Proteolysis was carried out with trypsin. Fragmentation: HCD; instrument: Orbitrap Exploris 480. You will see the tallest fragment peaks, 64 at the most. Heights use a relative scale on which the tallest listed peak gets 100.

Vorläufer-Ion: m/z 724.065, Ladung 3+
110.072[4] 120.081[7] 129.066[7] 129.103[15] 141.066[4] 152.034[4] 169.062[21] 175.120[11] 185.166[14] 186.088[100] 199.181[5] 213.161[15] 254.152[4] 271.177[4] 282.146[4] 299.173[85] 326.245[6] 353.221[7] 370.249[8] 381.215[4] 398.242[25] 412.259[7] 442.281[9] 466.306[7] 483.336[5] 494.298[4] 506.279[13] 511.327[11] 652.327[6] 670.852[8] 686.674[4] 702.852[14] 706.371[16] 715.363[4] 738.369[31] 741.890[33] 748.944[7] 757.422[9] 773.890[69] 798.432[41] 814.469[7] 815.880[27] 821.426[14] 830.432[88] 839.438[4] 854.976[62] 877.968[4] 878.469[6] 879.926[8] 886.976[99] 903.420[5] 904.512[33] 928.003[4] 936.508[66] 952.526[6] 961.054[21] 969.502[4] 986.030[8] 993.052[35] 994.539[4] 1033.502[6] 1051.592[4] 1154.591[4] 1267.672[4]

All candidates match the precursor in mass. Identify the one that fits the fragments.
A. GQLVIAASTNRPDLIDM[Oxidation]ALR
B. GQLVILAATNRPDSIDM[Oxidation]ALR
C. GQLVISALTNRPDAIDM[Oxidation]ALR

The answer is B. Matched b and y ions per candidate: 10 for A, 16 for B and 10 for C.

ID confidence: 0.99
Peak assignments: b2-NH3 169.06, y1 175.12, int(LV-CO) 185.17, b2 186.09, int(LV) 213.16, a3 271.18, b3-NH3 282.15, b3 299.17, int(LVI) 326.25, a4 370.25, b4-NH3 381.22, b4 398.24, y4-CH4SO 442.28, b5-NH3 494.30, y4 506.28, b5 511.33, y11^2+ 652.33, y12-CH4SO^2+ 670.85, y12^2+ 702.85, y13-CH4SO^2+ 706.37, y13^2+ 738.37, y14-CH4SO^2+ 741.89, y7-CH4SO 757.42, y14^2+ 773.89, y15-CH4SO^2+ 798.43, y7 821.43, y15^2+ 830.43, y16-CH4SO^2+ 854.98, y16-H2O^2+ 877.97, y16-NH3^2+ 878.47, y16^2+ 886.98, y17-CH4SO^2+ 904.51, y17-NH3^2+ 928.00, y17^2+ 936.51, y18-CH4SO^2+ 961.05, y9-CH4SO 969.50, y18^2+ 993.05, y9 1033.50